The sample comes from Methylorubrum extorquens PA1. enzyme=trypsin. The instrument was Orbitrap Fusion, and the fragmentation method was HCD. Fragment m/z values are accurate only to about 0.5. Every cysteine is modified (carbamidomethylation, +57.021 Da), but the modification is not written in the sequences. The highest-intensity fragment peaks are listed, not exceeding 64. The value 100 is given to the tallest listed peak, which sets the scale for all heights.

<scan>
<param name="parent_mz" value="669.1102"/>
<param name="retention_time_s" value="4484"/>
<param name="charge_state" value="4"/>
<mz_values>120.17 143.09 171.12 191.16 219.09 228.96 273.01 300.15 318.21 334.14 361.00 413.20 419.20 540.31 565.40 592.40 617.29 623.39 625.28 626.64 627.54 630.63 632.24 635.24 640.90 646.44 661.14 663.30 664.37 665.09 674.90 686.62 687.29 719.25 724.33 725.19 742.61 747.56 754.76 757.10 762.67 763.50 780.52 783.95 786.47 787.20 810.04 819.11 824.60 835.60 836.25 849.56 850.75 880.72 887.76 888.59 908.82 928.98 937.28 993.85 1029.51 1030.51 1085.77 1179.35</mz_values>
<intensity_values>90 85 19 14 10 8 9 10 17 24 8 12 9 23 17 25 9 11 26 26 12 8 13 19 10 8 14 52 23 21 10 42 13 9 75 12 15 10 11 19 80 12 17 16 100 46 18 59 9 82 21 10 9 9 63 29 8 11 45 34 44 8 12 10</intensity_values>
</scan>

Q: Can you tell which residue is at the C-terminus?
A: That is lysine (K).

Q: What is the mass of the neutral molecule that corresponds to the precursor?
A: In daltons, 2672.412, from (m/z − 1.00728) × 4.

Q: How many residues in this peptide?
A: 24 amino acid residues.

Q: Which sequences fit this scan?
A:
1. GLFADLAIVHAWKGDTEGNLVYRK	0.99

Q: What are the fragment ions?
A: 120.17 -> immonium F, 143.09 -> a2, 171.12 -> b2, 300.15 -> b3-H2O, 318.21 -> b3, 540.31 -> y9 2+ or y14-H2O 3+, 565.40 -> y4, 617.29 -> b6, 625.28 -> y16 3+, 686.62 -> y18 3+, 724.33 -> y19 3+, 762.67 -> y20 3+, 786.47 -> y21 3+, 819.11 -> y14 2+, 835.60 -> y22 3+, 849.56 -> y7, 887.76 -> y15 2+, 937.28 -> y16 2+, 993.85 -> y17 2+, 1029.51 -> y18 2+, 1085.77 -> y19 2+

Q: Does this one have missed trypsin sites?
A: Count: 2. Location: after K13 and R23.

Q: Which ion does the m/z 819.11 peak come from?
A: m/z 819.11 is identified as y14 2+, representing the last 14 residues (AWKGDTEGNLVYRK), charge 2+.